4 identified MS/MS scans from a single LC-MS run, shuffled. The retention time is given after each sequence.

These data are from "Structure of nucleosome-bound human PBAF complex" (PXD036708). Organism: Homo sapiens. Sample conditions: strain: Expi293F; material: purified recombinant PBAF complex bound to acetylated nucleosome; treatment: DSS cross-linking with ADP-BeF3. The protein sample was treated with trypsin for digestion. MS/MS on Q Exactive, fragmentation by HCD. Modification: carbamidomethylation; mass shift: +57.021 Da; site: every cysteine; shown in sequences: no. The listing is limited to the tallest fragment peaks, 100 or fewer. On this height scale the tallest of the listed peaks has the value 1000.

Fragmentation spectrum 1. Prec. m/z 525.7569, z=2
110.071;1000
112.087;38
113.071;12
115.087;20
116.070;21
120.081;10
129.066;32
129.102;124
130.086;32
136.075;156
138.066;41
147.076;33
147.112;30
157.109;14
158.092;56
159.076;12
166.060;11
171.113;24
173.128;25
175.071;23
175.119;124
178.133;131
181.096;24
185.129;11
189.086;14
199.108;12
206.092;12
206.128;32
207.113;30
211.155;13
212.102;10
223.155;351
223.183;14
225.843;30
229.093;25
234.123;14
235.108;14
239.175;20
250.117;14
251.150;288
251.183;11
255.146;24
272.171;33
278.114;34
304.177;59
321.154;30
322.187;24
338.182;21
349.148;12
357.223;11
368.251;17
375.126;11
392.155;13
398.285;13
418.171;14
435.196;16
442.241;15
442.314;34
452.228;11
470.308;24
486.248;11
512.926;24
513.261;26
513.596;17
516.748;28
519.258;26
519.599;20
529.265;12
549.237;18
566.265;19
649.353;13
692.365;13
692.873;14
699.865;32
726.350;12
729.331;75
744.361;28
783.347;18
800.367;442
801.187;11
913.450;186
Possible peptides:
* HLAYNNYR [99%]
Peak labels:
175.12: y1
338.18: y2
452.23: y3
566.27: y4
729.33: y5
800.37: y6
913.45: y7
251.15: b2
322.19: b3
157.11: y1-H2O
158.09: y1-NH3
321.15: y2-NH3
435.20: y3-NH3
549.24: y4-NH3
783.35: y6-NH3
304.18: b3-H2O
234.12: b4-H2O^2
223.16: a2
516.75: precursor-H2O^2
185.13: int LA
207.11: int AY-CO
229.09: int NN
235.11: int AY
250.12: int YN-CO
278.11: int YN
349.15: int AYN
392.16: int YNN
110.07: imm H
112.09: imm R-NH3
136.08: imm Y
Elution time: 15.6 minutes

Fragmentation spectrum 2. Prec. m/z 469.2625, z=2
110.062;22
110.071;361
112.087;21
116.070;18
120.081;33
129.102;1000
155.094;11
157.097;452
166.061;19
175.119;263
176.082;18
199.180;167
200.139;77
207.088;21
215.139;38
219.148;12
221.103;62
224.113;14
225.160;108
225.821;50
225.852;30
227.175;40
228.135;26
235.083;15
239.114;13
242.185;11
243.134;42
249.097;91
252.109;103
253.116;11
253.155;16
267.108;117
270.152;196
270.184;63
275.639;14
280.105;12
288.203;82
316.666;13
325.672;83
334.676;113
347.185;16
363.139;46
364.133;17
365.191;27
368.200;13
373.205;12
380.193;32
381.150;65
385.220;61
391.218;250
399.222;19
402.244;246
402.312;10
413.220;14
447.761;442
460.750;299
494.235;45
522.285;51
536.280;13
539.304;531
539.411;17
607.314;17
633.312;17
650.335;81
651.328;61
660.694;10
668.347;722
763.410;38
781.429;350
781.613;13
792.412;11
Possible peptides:
* (carb)-IIEHNIR [85%]
Peak labels:
175.12: y1
288.20: y2
402.24: y3
539.30: y4
270.15: y4^2
668.35: y5
334.68: y5^2
781.43: y6
391.22: y6^2
157.10: b1
270.18: b2
399.22: b3
536.28: b4
650.34: b5
325.67: b5^2
763.41: b6
385.22: y3-NH3
522.29: y4-NH3
651.33: y5-NH3
316.67: b5-H2O^2
373.21: b6-H2O^2
129.10: a1
242.19: a2
460.75: precursor-NH3^2
200.14: int NI-CO
215.14: int IE-CO
224.11: int HN-CO
228.14: int NI
239.11: int EH-CO
243.13: int IE
249.10: int EH-H2O
252.11: int HN
267.11: int EH
363.14: int EHN-H2O
365.19: int HNI
380.19: int IEH
381.15: int EHN
494.24: int IEHN
110.07: imm H
112.09: imm R-NH3
Elution time: 39.9 minutes

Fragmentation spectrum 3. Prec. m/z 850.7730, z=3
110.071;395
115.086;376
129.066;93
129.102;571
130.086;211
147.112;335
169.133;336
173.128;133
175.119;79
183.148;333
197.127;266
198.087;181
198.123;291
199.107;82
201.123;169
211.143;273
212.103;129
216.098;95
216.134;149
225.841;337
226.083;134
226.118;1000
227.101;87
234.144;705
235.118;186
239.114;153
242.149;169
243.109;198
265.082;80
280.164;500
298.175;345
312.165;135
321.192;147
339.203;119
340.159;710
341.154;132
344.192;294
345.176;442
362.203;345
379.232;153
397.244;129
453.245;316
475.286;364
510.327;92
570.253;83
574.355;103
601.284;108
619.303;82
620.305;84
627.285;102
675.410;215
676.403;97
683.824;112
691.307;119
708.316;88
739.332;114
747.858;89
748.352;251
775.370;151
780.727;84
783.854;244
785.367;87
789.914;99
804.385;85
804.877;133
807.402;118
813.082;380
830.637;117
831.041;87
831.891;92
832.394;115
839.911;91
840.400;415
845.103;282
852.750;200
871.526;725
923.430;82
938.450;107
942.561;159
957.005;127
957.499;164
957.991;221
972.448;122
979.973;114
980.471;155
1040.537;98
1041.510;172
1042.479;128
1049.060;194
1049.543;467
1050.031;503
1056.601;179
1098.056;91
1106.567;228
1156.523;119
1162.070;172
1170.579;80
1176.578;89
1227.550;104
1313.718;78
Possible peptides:
* IPQNPSPHTHQQ(deam)QNAPVTVIQSK [90%]
* IPQNPSPHTHQQQ(deam)NAPVTVIQSK [5%]
Peak labels, taking the likeliest candidate:
147.11: y1
234.14: y2
362.20: y3
475.29: y4
574.36: y5
675.41: y6
871.53: y8
942.56: y9
1056.60: y10
1313.72: y12
789.91: y14^2
957.50: y17^2
1049.54: y19^2
1106.57: y20^2
1170.58: y21^2
780.73: y21^3
813.08: y22^3
211.14: b2
339.20: b3
453.25: b4
619.30: b11^2
683.82: b12^2
747.86: b13^2
804.88: b14^2
840.40: b15^2
938.45: b17^2
129.10: y1-H2O
130.09: y1-NH3
216.13: y2-H2O
344.19: y3-H2O
345.18: y3-NH3
379.23: y7-NH3^2
1040.54: y19-H2O^2
1098.06: y20-NH3^2
1162.07: y21-NH3^2
321.19: b3-H2O
620.31: b6-NH3
739.33: b13-NH3^2
831.89: b15-NH3^2
979.97: b18-H2O^2
980.47: b18-NH3^2
183.15: a2
845.10: precursor-NH3^3
169.13: int PV-CO
173.13: int VT-CO
197.13: int PV
198.09: int QS-H2O
198.12: int PQ-CO
201.12: int VT
212.10: int NP
216.10: int QS
226.12: int PQ
235.12: int PH
239.11: int HT
242.15: int IQ
243.11: int QN
280.16: int PVT-H2O
298.18: int PVT
340.16: int PQN
397.24: int PVTV
510.33: int PVTVI
601.28: int PHTHQ
110.07: imm H
832.39: b15-NH3^2 isotope
Elution time: 30.9 minutes

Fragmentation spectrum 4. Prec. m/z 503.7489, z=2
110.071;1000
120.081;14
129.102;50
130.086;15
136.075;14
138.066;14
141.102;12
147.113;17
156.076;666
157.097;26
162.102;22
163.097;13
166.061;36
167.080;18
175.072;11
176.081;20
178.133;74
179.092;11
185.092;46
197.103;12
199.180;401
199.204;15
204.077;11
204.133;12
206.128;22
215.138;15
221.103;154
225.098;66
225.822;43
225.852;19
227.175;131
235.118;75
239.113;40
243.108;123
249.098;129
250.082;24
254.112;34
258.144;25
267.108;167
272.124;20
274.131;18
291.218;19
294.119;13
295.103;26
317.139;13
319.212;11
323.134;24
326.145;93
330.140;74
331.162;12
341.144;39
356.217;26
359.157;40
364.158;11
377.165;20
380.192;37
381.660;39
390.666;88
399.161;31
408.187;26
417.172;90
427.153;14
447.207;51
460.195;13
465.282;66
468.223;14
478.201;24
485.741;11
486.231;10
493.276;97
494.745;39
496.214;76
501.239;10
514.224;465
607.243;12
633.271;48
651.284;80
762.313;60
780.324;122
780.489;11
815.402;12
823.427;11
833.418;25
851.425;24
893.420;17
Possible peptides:
* LIEHPSSSH [99%]
Peak labels:
156.08: y1
243.11: y2
330.14: y3
417.17: y4
514.22: y5
651.28: y6
326.15: y6^2
780.32: y7
390.67: y7^2
447.21: y8^2
227.18: b2
356.22: b3
493.28: b4
851.43: b8
138.07: y1-H2O
225.10: y2-H2O
399.16: y4-H2O
496.21: y5-H2O
633.27: y6-H2O
317.14: y6-H2O^2
762.31: y7-H2O
381.66: y7-H2O^2
833.42: b8-H2O
199.18: a2
465.28: a4
823.43: a8
494.75: precursor-H2O^2
157.10: int PS-CO
167.08: int PS-H2O
175.07: int SS
185.09: int PS
235.12: int HP
239.11: int EH-CO
249.10: int EH-H2O
254.11: int PSS-H2O
267.11: int EH
272.12: int PSS
359.16: int PSSS
364.16: int EHP
380.19: int IEH
110.07: imm H
Elution time: 11.5 minutes